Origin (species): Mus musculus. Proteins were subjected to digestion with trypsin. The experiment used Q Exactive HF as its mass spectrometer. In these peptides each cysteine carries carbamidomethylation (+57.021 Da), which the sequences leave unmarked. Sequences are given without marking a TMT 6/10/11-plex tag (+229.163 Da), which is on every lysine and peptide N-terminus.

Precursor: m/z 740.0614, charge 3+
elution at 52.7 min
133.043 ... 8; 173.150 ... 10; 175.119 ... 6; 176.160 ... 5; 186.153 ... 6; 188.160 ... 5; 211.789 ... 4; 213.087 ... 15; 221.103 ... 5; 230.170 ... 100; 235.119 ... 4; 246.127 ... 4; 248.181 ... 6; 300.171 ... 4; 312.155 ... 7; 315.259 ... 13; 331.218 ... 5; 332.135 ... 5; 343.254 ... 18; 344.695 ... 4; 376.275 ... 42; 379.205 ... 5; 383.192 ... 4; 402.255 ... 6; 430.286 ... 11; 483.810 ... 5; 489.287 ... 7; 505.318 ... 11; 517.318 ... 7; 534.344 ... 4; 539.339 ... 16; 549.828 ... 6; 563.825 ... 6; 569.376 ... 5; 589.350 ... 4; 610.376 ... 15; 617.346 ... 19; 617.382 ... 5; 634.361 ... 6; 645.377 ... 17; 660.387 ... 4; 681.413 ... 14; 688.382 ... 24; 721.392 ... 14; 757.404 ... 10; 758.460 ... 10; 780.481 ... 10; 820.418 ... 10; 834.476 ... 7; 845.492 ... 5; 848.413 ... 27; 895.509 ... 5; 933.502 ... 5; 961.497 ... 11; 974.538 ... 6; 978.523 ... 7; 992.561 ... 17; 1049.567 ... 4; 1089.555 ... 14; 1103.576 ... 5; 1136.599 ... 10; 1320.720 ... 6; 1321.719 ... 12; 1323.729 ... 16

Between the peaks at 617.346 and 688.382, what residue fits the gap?
Here the gap is 71.036, a match for alanine (A) with its residue mass of 71.037.

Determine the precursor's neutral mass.
2217.162 Da, calculated as (m/z − 1.00728) × 3.

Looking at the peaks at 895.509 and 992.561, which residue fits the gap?
Here the gap is 97.052, a match for proline (P) with its residue mass of 97.053.

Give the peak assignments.
376.275 is y1 | 539.339 is y2 | 610.376 is y3 | 681.413 is y4 | 780.481 is y5 | 895.509 is y6 | 992.561 is y7 | 331.218 is b1 | 402.255 is b2 | 489.287 is b3 | 617.346 is b4 | 688.382 is b5 | 848.413 is b6 | 961.497 is b7 | 1089.555 is b8 | 589.350 is a4 | 660.387 is a5 | 820.418 is a6 | 933.502 is a7 | 312.155 is internal PDV | 379.205 is internal LQH | 383.192 is internal PDVA | 133.043 is immonium C(cam) | 230.170 is whole tag

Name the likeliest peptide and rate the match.
1. TASQACLQHPDVAAYK, 0.99

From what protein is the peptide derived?
Catenin alpha-1 (Ctnna1, P26231), residues 223 to 238.

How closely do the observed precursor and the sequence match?
Theoretical m/z = 740.0612, thus error = +0.3 ppm.

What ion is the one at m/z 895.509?
m/z 895.509 is assigned as y6, that is, the last 6 residues (DVAAYK), charge 1+.

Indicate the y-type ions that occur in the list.
y1, y2, y3, y4, y5, y6 and y7.